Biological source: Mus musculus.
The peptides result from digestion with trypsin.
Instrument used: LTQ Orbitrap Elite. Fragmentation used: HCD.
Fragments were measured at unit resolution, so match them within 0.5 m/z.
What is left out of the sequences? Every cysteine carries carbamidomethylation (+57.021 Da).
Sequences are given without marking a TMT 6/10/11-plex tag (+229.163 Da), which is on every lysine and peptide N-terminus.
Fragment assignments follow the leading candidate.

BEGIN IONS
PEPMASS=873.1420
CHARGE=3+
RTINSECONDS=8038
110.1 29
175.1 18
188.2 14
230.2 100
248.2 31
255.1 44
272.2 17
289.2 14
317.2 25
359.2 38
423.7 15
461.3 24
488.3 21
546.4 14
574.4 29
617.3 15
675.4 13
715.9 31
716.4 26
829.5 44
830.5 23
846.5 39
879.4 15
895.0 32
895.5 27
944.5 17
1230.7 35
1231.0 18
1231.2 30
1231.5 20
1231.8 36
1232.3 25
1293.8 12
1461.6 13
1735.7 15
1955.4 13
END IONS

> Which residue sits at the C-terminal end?
Arginine, R.

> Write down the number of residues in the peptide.
Length: 20 residues.

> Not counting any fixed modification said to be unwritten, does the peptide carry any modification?
The answer is no.

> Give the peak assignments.
y1 (175.1) | y2 (272.2) | y3 (359.2) | y4 (488.3) | y5 (617.3) | y6 (716.4) | y7 (829.5) | y8 (944.5) | y10 2+ (715.9) | b1 (317.2) | b3 (461.3) | b4 (574.4) | b5 (675.4) | b7 (846.5) | b7 2+ (423.7) | b13 2+ (895.0) | y2-NH3 (255.1) | a1 (289.2) | a4 (546.4) | y7 isotope (830.5)

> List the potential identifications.
SSGLTNGILDEKDIVEESPR
Confidence: 99%

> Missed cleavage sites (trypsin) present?
1 found, after K12.

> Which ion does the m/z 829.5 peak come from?
mz=829.5; ion=y7; description=the last 7 residues (IVEESPR), charge 1+

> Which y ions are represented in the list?
y1, y2, y3, y4, y5, y6, y7, y8 and y10.